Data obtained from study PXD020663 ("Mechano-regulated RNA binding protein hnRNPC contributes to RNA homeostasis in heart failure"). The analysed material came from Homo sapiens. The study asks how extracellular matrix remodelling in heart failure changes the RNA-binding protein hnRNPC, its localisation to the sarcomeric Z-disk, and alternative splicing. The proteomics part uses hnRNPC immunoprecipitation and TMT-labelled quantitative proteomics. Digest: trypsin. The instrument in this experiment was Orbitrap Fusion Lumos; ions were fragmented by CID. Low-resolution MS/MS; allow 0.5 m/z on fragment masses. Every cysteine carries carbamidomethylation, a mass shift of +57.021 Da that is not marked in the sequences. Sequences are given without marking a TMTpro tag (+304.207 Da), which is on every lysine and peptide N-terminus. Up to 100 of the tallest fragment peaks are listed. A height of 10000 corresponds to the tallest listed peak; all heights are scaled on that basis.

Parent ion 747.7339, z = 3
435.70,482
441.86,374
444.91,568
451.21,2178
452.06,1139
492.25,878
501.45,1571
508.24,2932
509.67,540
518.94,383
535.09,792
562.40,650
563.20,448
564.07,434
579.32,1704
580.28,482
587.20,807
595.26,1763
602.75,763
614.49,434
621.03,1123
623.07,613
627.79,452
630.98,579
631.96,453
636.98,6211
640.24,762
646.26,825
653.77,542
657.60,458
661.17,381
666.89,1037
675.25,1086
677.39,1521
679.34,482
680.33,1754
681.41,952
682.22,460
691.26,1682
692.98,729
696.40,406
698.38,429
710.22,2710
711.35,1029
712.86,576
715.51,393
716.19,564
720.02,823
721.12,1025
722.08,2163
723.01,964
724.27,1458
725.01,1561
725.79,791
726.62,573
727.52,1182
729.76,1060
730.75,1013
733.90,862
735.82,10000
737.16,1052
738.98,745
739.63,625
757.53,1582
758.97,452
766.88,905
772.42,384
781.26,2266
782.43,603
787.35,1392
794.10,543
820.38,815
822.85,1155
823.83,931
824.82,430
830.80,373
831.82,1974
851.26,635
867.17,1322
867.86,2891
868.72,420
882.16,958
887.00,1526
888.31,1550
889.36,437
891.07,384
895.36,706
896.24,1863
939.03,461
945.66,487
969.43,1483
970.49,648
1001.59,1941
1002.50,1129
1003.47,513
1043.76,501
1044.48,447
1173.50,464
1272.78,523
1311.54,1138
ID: TAYFTIN(+0.98)GVSTADSGK - high, 95%
Modifications: deamidation on N7
Calculated mass: 2240.1822 Da
Bond coverage: 12 of 15
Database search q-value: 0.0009
Source protein: Myomesin-1 (MYOM1, P52179)
Neutral mass: 2240.180 Da
Residues whose order the peaks leave open: T1-Y3, N7-G8
Ions assigned: y1 (451.21) | y2 (508.24) | b8++ (587.20) | y3 (595.26) | y10++ (621.03) | b9++ (636.98) | b3 (640.24) | y11++ (677.39) | b10++ (680.33) | y4 (710.22) | y4 iso1 (711.35) | b12-H2O++ (757.53) | y5 (781.26) | y5 iso1 (782.43) | b4 (787.35) | b14++ (867.86) | b15-H2O++ (887.00) | b5 (888.31) | b5 iso1 (889.36) | y7 (969.43) | y7 iso1 (970.49) | b6 (1001.59) | b6 iso1 (1002.50) | b8 (1173.50)